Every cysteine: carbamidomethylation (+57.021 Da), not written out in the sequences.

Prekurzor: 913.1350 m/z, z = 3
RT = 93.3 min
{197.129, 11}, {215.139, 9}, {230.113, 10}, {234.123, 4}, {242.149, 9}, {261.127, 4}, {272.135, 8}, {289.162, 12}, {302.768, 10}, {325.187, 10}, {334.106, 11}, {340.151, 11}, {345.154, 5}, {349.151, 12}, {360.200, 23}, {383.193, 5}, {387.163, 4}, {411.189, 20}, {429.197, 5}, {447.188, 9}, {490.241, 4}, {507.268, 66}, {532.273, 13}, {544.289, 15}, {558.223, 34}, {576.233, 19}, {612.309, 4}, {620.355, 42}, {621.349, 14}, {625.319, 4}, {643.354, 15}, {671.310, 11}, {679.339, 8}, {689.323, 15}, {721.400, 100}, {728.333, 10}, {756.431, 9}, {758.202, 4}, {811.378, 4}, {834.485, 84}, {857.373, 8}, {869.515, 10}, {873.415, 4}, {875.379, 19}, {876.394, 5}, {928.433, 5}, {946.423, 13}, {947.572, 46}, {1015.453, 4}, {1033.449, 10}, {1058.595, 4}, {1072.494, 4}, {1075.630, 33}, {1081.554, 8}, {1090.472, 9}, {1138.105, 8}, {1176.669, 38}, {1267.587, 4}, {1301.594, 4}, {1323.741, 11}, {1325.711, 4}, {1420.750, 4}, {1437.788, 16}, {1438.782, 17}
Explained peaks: a2 (215.139) | internal TQ (230.113) | internal QL (242.149) | internal M(+15.99)L (261.127) | y2-NH3 (272.135) | y2 (289.162) | internal PIN (325.187) | internal DAM(+15.99) (334.106) | b3-H2O (340.151) | y3 (360.200) | b4-H2O (411.189) | b4 (429.197) | internal LDAM(+15.99) (447.188) | y4-NH3 (490.241) | y4 (507.268) | b5-H2O (558.223) | b5 (576.233) | y5 (620.355) | b6-CH4SO (625.319) | b6-H2O (671.310) | b6 (689.323) | y6 (721.400) | b7-H2O (728.333) | y7 (834.485) | b8-H2O (857.373) | b8 (875.379) | b9 (946.423) | y8 (947.572) | b10-H2O (1015.453) | b10 (1033.449) | y9-NH3 (1058.595) | y9 (1075.630) | b11 (1090.472) | y10 (1176.669) | y11 (1323.741) | y12-NH3 (1420.750) | y12 (1437.788) | y12 isotope (1438.782)
Candidate: ELDAM(+15.99)LGEASGPINFTQLLTLFANR
Probability correct: 99%
Elemental formula: C121H193N31O39S
Theoretical neutral mass: 2736.3793 Da
Backbone bonds with an ion: 18 of 24
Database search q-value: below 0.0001
Precursor neutral mass: 2736.383 Da
Order not shown by the fragments: E1-A4, G7-E8, P12-I13, N24-R25

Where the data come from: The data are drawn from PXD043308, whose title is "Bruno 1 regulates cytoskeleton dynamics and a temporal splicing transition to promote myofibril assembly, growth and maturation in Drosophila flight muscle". The sample was sourced from Drosophila melanogaster. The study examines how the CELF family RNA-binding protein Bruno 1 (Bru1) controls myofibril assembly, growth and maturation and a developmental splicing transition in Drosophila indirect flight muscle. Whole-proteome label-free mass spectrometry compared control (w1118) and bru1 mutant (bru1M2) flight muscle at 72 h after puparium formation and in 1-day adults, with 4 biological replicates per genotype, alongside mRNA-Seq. Sample conditions: material: flight muscle. Digestion enzyme: trypsin. Spectra were recorded on Q Exactive HF using HCD fragmentation.